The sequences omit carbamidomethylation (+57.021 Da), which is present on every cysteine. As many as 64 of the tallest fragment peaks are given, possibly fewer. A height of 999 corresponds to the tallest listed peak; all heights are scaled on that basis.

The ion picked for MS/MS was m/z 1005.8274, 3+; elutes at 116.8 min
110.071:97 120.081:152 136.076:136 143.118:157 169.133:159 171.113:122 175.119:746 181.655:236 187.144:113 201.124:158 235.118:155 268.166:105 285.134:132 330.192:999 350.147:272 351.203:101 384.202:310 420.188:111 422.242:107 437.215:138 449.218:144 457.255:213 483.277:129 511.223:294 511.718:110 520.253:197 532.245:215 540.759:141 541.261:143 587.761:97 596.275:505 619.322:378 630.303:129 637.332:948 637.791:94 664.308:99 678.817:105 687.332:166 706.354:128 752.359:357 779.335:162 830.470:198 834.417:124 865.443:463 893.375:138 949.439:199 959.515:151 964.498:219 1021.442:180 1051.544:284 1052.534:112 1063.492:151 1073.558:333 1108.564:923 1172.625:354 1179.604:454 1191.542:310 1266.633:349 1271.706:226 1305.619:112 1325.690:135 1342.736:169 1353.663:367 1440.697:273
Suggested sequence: VAPHDVSQDNQISALSSSAGSVLDSLFDR
Certainty: 99%
Modified residues: none
Molecular formula: C127H203N37O48
Theoretical neutral mass: 3014.4581 Da
Precursor mass error: +0.7 ppm
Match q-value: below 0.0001
Organism: Mycobacterium tuberculosis
Neutral mass: 3014.460 Da
Peak annotations:
mz,ion
110.071,imm. H
120.081,imm. F
143.118,a2
171.113,b2
175.119,y1
201.124,internal-IS
235.118,internal-PH
268.166,b3
350.147,internal-PHD
420.188,y3-17
437.215,y3
449.218,internal-PHDV
520.253,b5
532.245,b10^2+
587.761,b11-17^2+
596.275,b11^2+
619.322,b6
637.332,y5
664.308,internal-PHDVSQ
687.332,b13-18^2+
706.354,b7
752.359,y6
834.417,b8
865.443,y7
949.439,b9
1051.544,y9
1063.492,b10
1108.564,y10
1179.604,y11
1191.542,b11
1266.633,y12
1353.663,y13
1440.697,y14

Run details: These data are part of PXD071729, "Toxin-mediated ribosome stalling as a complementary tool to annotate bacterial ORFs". Sample: Mycobacterium tuberculosis H37Rv. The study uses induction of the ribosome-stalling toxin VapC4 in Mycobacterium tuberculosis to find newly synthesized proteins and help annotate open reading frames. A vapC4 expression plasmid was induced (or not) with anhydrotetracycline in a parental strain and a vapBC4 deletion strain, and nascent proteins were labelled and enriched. The sample was digested using trypsin. Spectrometer: Orbitrap Eclipse.